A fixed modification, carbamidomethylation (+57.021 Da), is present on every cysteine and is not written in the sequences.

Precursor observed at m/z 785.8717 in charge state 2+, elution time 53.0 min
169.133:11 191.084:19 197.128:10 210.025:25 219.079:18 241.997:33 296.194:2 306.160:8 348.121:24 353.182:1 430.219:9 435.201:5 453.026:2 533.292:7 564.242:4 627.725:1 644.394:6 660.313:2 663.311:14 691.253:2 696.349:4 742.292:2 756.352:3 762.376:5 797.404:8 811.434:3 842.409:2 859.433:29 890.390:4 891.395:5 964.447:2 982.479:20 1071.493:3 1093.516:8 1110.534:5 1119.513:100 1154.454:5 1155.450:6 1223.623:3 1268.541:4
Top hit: SMEIQGQTYTGEVK, probability 0.99
Modified residues: none
Elemental formula: C66H107N17O25S
Error: -3.6 ppm
Bonds covered: 7 of 13
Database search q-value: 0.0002
Taxon: Salmo salar
Observed mass: 1569.729 Da
Termini: one end was not made by the enzyme
Peak annotations: 533.292 y(5), 696.349 y(6), 797.404 y(7), 982.479 y(9), 1110.534 y(10), 1223.623 y(11), 219.079 b(2), 348.121 b(3), 1093.516 y(10)-NH3, 191.084 a(2)

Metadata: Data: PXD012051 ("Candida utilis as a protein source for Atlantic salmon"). organism=Salmo salar. Sample details: material: blood plasma. Enzymatic digestion was performed using trypsin. Note that the instrument was Q Exactive.